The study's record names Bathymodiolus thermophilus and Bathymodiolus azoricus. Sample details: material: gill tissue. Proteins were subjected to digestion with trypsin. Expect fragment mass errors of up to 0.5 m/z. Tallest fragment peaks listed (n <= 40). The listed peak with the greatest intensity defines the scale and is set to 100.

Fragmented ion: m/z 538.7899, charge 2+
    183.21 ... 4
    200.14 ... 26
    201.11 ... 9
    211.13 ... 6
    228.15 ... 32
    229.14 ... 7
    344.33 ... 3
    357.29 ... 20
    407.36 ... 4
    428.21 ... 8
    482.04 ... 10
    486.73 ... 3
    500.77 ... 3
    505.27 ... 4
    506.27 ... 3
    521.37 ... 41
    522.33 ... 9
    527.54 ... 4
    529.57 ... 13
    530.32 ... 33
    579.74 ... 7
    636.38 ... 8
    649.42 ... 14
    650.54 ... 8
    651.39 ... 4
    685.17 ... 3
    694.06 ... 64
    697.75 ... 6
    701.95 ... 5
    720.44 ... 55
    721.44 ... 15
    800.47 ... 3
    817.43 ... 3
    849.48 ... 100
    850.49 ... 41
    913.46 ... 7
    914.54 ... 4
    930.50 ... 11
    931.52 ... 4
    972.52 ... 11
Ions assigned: 407.36: y3 +FIK; 521.37: y4 +N; 649.42: y5 +Q; 720.44: y6 +A; 849.48: y7 +E; 482.04: y8^2+ +L; 228.15: b2 +NL; 357.29: b3 +E; 428.21: b4 +A; 817.43: b7 +QNF; 930.50: b8 +I; 211.13: b2-NH3; 800.47: b7-NH3; 913.46: b8-NH3; 200.14: a2; 529.57: parent-H2O^2+; 522.33: y4 M+1; 721.44: y6 M+1; 850.49: y7 M+1; 914.54: b8-NH3 M+1; 931.52: b8 M+1
Candidates, best first:
- NLEAQNFIK (99%)
Formula: C48H77N13O15
Neutral mass: 1075.565 Da
Order not fixed by the main ion series: none